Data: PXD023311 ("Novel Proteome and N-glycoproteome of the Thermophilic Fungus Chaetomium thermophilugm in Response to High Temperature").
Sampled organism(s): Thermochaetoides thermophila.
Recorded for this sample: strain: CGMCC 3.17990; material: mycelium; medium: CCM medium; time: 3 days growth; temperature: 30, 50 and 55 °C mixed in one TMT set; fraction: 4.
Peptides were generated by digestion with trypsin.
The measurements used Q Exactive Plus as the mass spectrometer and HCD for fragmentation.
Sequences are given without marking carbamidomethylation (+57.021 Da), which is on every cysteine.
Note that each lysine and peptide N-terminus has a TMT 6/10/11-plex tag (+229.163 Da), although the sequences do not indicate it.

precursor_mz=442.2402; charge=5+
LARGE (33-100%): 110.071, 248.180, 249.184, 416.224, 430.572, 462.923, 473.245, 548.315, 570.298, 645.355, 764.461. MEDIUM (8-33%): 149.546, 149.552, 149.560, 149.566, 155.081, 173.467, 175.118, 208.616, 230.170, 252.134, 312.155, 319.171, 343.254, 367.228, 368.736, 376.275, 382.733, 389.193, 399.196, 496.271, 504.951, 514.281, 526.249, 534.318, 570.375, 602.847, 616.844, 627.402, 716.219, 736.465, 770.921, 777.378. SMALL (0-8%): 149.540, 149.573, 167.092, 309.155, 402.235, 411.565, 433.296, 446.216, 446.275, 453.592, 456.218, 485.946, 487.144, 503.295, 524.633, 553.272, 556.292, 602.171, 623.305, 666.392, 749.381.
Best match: LVQGHPPHHGPPGPPGPGSR
Match confidence: confident, 99%
Modifications: only the fixed ones
Calculated mass: 2206.1711 Da
Mass error: -2.9 ppm
Cleavages seen: 14 of 19
From protein: LIM zinc-binding domain-containing protein (CTHT_0052480, G0SDP2)
Location: 707-726
Measured neutral mass: 2206.165 Da
Ions assigned: 570.298 -> y6; 110.071 -> imm H; 430.572 -> b10 3+; 462.923 -> b11 3+; 645.355 -> b10 2+; 764.461 -> b5; 473.245 -> y5; 416.224 -> y4; 548.315 -> b8 2+; 514.281 -> b13 3+; 230.170 -> intact tag; 627.402 -> b4; 319.171 -> y3; 175.118 -> y1; 252.134 -> GPP internal; 382.733 -> b5 2+; 208.616 -> y4 2+; 736.465 -> a5; 155.081 -> GP internal; 570.375 -> b3; 399.196 -> y4-NH3; 770.921 -> b13 2+; 616.844 -> b9 2+; 526.249 -> PPHHG internal; 389.193 -> GHPP internal; 343.254 -> b1; 411.565 -> b9 3+; 553.272 -> y6-NH3; 623.305 -> PPHHGP internal; 309.155 -> GPPG internal; 456.218 -> y5-NH3